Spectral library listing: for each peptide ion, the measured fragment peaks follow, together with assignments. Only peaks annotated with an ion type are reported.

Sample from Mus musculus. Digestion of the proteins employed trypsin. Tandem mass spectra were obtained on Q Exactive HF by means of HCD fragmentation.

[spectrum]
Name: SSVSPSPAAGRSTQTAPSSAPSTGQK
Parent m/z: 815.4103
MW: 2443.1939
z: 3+
ProductMz|RelativeIntensity|label
147.076|3|a2
147.113|3|y1
157.098|9|internal-SP-CO
159.114|4|internal-SV-CO
175.071|14|b2
185.092|16|internal-SP
187.108|17|internal-SV
256.129|40|b3-H2O
272.125|4|internal-SPS
274.140|19|b3
332.195|2|y3
343.162|10|b4-H2O
361.173|25|b4
480.245|25|y10++
527.245|2|b6-H2O
545.259|3|b6
617.326|26|y6
688.363|6|y7
734.356|4|b16-H2O++
775.400|8|y8
830.911|7|y17++
831.414|8|y17++ isotope
862.429|7|y9
866.435|3|y18++
901.949|3|y19++
941.478|9|y10-H2O
950.481|56|y20++
959.481|66|y10
993.991|17|y21++
1030.522|8|y11
1033.516|3|y22-H2O++
1042.523|100|y22++
1086.037|32|y23++
1126.562|11|y24-H2O++
1131.574|2|y12
1135.566|3|y24++
1467.703|3|b16-H2O
1485.739|4|b16
Estimated confidence: 99%